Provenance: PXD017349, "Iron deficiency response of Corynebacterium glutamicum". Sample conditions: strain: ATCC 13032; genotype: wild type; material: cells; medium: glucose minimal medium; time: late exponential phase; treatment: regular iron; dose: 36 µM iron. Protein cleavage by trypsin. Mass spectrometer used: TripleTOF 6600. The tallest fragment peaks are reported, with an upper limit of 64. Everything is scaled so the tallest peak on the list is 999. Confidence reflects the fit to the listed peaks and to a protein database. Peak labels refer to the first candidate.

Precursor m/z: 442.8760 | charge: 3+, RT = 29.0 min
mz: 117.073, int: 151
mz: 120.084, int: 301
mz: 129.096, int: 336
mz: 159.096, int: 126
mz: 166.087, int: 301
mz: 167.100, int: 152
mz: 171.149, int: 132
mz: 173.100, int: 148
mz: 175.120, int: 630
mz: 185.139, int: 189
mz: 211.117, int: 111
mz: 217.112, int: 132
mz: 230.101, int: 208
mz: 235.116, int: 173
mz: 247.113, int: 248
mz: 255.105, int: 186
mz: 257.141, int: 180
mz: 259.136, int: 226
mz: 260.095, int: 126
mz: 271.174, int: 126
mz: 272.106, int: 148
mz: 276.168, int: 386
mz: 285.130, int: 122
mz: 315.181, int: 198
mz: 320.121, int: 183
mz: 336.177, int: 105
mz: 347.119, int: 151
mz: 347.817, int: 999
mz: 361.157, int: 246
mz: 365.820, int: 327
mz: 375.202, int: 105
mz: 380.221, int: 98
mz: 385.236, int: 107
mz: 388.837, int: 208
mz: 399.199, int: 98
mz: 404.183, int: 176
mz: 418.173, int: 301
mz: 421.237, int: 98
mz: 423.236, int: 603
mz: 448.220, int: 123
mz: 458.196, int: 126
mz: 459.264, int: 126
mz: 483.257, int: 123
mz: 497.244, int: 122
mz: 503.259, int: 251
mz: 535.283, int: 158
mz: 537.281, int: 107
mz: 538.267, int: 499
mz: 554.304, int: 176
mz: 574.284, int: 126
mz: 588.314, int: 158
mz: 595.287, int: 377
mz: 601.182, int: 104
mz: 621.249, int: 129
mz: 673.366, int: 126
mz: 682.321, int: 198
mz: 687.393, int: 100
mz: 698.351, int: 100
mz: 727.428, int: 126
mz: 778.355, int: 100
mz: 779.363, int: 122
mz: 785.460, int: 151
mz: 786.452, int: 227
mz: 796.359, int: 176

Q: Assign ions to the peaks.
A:
| m/z | ion |
|---|---|
| 175.120 | y1 |
| 276.168 | y2 |
| 423.236 | y3 |
| 538.267 | y4 |
| 595.287 | y5 |
| 682.321 | y6 |
| 796.359 | y8 |
| 247.113 | b2 |
| 361.157 | b3 |
| 778.355 | y8-H2O |
| 120.084 | Imm-F |

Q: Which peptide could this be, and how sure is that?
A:
* VM(ox)NGIGGSGDFTR [confident]

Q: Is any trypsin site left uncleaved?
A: No missed cleavages.

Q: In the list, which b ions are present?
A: b2 and b3.

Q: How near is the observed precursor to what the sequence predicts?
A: The calculated m/z is 442.8751, so the error is +2.1 ppm.